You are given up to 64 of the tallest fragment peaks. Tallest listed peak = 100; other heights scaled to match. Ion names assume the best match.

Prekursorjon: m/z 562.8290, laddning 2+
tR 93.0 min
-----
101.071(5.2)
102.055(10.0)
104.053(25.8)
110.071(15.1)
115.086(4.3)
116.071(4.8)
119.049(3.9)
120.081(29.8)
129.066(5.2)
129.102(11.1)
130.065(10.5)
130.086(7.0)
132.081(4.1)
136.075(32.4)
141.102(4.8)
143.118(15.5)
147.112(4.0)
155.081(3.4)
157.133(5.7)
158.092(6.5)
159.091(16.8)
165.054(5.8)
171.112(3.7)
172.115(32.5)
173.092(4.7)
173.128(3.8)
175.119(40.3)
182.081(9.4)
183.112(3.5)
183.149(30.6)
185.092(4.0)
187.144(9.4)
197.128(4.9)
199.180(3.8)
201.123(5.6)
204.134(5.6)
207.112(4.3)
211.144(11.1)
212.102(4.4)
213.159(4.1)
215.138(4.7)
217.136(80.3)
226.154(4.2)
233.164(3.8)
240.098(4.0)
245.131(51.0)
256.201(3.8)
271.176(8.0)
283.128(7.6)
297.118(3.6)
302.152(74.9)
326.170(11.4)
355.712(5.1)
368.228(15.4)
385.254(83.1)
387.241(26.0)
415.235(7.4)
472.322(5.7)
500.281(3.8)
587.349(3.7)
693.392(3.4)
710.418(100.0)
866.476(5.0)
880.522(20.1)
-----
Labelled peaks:
ion	m/z
y1 +R	175.119
y3 +PI	385.254
y4 +D	500.281
y6 +PL	710.418
y6^2	355.712
y8 +GI	880.522
b2 +ML	245.131
b3 +G	302.152
b4 +I	415.235
y1-NH3	158.092
y2-NH3	271.176
y3-NH3	368.228
y6-NH3	693.392
a2	217.136
a4	387.241
internal-LG-CO	143.118
internal-LG	171.112
internal-IP-CO	183.149
internal-IP	211.144
internal-PLD	326.170
imm. M	104.053
Top hit: MLGIPLDPIR
How sure: secure, 99%
PTMs: none | Molecular formula: C51H89N13O13S | Calculated mass: 1123.6424 Da | Precursor mass error: +1.0 ppm | Matched intensity: 65% | Bond coverage: 6 of 9 | From protein: Armadillo/beta-catenin-like repeat family protein (bma-hmp-2, A0A0I9N784) | Position in protein: 191-200 | Organism: Brugia malayi | Observed mass: 1123.643 Da | Stretches of unproven order: M1-L2, P5-L6, P8-I9

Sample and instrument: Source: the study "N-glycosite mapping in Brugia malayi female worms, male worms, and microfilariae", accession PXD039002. Taxonomy: Brugia malayi. The peptides come from proteins digested with trypsin. Run on Q Exactive, fragmented with HCD.